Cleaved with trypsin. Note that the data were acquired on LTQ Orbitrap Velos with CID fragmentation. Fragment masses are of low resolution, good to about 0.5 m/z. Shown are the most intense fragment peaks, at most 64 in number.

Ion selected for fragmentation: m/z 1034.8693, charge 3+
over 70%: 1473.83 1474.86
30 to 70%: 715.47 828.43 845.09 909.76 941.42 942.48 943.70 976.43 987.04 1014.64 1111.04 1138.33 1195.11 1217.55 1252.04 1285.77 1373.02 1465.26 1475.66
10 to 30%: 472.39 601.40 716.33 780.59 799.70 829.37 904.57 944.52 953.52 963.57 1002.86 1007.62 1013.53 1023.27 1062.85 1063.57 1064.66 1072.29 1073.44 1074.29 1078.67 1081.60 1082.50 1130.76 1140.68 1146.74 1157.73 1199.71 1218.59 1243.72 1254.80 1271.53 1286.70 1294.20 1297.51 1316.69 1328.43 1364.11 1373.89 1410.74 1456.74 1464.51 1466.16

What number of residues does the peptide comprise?
A total of 22 residues.

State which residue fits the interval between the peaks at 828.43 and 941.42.
A gap of 112.99 fits leucine or isoleucine (L/I), residue mass 113.08.

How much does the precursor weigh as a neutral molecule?
Subtract 1.00728 from the m/z and multiply the result by 3: 3101.586 Da.

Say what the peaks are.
{"y19^2": 1252.04, "b6": 941.42, "y21^2": 1373.02, "y17^2": 1138.33, "b5": 828.43, "y13^2": 909.76, "b14^2": 943.70, "b4": 715.47, "y18^2": 1195.11, "b6 isotope": 942.48, "y12^2": 845.09, "y8": 1217.55, "b9": 1285.77, "y9": 1316.69, "y7": 1146.74, "y16^2": 1081.60, "y8-H2O": 1199.71, "b9 isotope": 1286.70, "y8 isotope": 1218.59, "y5": 904.57, "b2": 472.39, "b3": 601.40, "b5 isotope": 829.37, "y11^2": 780.59}

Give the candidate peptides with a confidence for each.
[TMT6plex]-ELENLLSQEEEENVALEEENK[TMT6plex]R
Confidence: confident, 99%

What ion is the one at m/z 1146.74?
The peak at m/z 1146.74 is the ion y7, which here means the last 7 residues (LEEENKR), charge 1+.